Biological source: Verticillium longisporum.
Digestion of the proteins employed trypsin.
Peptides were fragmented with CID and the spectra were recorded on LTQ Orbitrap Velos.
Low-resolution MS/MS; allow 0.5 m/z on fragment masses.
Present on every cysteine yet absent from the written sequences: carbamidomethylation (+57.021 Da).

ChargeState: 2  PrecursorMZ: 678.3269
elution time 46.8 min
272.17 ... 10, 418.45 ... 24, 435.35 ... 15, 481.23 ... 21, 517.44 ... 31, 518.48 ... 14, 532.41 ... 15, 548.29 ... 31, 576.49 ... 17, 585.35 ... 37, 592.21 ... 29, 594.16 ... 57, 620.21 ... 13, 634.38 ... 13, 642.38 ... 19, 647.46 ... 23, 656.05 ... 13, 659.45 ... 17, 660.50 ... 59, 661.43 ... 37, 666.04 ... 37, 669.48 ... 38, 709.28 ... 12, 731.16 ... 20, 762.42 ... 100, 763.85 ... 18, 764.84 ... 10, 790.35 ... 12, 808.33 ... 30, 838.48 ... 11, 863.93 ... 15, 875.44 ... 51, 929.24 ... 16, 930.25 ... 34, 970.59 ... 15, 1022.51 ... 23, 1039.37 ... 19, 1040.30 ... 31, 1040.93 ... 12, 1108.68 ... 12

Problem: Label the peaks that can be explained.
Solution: y5 (548.29); y6 +V (647.46); y7 +D (762.42); y8 +I (875.44); y9 +F (1022.51); y10^2 +F (585.35); b4 (481.23); b5 +I (594.16); b6 +D (709.28); b7 +V (808.33); b7-18 (790.35); prec-18^2 (669.48)

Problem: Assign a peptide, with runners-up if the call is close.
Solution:
  GEFFIDVNDATK | 99%

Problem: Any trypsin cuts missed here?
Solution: Zero.

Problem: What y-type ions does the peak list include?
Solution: y5, y6, y7, y8, y9 and y10.